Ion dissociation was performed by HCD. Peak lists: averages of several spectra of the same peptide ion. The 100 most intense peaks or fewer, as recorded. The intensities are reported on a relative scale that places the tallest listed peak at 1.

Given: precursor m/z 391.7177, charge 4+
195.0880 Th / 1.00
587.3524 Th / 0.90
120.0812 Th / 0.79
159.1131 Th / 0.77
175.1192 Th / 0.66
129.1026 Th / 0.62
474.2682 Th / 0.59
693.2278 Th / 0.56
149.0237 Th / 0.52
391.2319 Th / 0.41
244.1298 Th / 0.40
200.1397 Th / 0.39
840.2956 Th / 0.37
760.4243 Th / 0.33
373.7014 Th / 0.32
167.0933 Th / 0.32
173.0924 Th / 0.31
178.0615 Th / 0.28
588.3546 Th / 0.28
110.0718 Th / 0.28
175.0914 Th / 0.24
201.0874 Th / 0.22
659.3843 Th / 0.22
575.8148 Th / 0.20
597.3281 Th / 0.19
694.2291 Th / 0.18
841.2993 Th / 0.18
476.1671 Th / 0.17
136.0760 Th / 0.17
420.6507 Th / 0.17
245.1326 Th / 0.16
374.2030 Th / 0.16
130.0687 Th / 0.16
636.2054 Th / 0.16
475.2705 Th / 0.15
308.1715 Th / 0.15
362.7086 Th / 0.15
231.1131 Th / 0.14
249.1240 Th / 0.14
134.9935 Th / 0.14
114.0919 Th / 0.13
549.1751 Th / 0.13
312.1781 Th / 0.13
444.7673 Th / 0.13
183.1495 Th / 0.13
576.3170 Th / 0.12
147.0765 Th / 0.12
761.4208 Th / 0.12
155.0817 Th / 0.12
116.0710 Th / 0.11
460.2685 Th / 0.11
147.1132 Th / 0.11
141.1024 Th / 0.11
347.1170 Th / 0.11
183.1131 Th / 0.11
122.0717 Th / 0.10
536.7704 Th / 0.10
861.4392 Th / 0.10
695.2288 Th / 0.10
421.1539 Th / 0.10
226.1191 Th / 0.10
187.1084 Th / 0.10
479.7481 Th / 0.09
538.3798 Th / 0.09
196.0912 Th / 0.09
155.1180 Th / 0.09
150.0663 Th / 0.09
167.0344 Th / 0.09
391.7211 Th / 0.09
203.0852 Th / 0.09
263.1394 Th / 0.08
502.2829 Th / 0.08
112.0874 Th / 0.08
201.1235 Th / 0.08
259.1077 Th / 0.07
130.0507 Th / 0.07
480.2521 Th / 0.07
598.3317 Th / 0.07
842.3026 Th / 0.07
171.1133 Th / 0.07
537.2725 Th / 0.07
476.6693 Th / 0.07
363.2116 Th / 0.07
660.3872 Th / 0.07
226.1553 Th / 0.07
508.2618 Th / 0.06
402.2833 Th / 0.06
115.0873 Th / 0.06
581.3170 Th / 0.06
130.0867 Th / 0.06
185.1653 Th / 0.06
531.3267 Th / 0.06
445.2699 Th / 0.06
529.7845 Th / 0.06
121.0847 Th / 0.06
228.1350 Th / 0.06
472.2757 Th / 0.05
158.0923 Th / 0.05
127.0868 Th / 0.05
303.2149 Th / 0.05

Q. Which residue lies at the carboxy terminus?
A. It is arginine (R).

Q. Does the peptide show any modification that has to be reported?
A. None to report.

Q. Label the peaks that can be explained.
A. y1 +R (175.12), y2 +K (303.21), y3 +V (402.28), y4 +E (531.33), y6 +GA (659.38), y8 2+ +KT (444.77), y9 2+ +D (502.28), y10 2+ +F (575.81), b2 +SV (187.11), y1-NH3 (158.09), b10-H2O 2+ (508.26), a2 (159.11), prec 4+ (391.72), int(VNIF) (474.27), imm. R-NH3 (112.09), imm. F (120.08), imm. F iso1 (121.08), y8 2+ iso1 (445.27), int(VNIF) iso1 (475.27), y10 2+ iso1 (576.32), y6 iso1 (660.39)

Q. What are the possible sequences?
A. SVNIFDKTGAEVKR, firm, 99%

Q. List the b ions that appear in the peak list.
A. b2.

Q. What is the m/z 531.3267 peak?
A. You are looking at y4 at m/z 531.3267, which corresponds to the last 4 residues (EVKR), charge 1+.